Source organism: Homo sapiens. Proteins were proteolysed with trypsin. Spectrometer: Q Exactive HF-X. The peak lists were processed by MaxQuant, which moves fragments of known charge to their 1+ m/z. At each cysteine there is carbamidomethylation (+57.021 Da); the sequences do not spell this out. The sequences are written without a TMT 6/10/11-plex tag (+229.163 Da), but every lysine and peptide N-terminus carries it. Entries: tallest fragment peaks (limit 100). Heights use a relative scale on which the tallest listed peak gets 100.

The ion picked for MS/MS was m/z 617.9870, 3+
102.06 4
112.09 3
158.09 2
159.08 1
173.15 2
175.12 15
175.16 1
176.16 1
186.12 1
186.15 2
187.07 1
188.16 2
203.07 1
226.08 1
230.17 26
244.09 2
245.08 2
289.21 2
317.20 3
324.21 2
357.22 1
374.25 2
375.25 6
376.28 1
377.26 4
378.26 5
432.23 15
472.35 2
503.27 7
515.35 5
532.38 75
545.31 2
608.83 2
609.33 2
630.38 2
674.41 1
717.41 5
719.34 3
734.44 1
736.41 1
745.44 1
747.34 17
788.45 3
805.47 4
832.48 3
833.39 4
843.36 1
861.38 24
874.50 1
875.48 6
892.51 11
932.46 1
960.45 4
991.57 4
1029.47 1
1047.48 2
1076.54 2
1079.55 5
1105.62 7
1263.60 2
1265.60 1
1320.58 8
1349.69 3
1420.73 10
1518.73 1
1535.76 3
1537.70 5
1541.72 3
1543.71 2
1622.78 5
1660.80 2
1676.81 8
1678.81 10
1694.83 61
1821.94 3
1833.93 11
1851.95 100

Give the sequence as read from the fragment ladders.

The neutral mass calculated from the precursor m/z 617.9870 and charge 3+ is 1850.939 Da.

The y series goes from the C-terminus, and its starting value is water plus a proton (19.018):
y1 175.12: +156.10 = R
y2 532.38: +357.26 = K(+229.16)
y4 734.44: +202.06 = a gap consistent with A + M, or D + S
y5 805.47: +71.03 = A
y6 892.51: +87.04 = S
y7 991.57: +99.06 = V
y8 1105.62: +114.05 = N
y10 1349.69: +244.07 = a gap consistent with D + E, or M(+15.99) + P
y11 1420.73: +71.04 = A
y12 1535.76: +115.03 = D
What is left from the last y ion to MH+: 316.19 = S with the terminal +229.16

b series, N-terminal residue first, counted from a proton (1.007):
b1 317.20: +316.19 = S with the terminal +229.16
b2 432.23: +115.03 = D
b3 503.27: +71.04 = A
b5 747.34: +244.07 = a gap consistent with D + E, or M(+15.99) + P
b6 861.38: +114.04 = N
b7 960.45: +99.07 = V
b8 1047.48: +87.03 = S
b(n) 1320.58: +273.10 = a gap consistent with C(+57.02) + L/I, or S + W
Gap between the last b ion and the whole peptide (MH+, less water): 513.36 = a gap consistent with K(+229.16) + R

So far the sequence reads SDA[244.07]NVSA[202.06]KR, with masses in place of the unread parts.

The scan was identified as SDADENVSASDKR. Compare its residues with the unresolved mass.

244.07 Da is DE, whose residues add up to 244.070.
202.06 Da is SD, whose residues add up to 202.059.
Calculated mass 1850.938 Da; observed 1850.939 Da.

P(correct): 99%
Peaks accounted for:
102.06 Imm-E
112.09 Imm-R-NH3
158.09 y1-NH3
159.08 int SA
175.12 y1
187.07 int DA
203.07 int SD
226.08 int EN-H2O
230.17 intact tag
244.09 int EN
245.08 int DE
289.21 a1
317.20 b1
324.21 y3++
432.23 b2
503.27 b3
515.35 y2-NH3
532.38 y2
608.83 y9-H2O++
609.33 y9-NH3++
630.38 y3-NH3
717.41 y4-NH3
719.34 a5
734.44 y4
747.34 b5
788.45 y5-NH3
805.47 y5
833.39 a6
843.36 b6-H2O
861.38 b6
874.50 y6-H2O
875.48 y6-NH3
892.51 y6
932.46 a7
960.45 b7
991.57 y7
1029.47 b8-H2O
1047.48 b8
1105.62 y8
1320.58 b11
1349.69 y10
1420.73 y11
1518.73 y12-NH3
1535.76 y12
1851.95 prec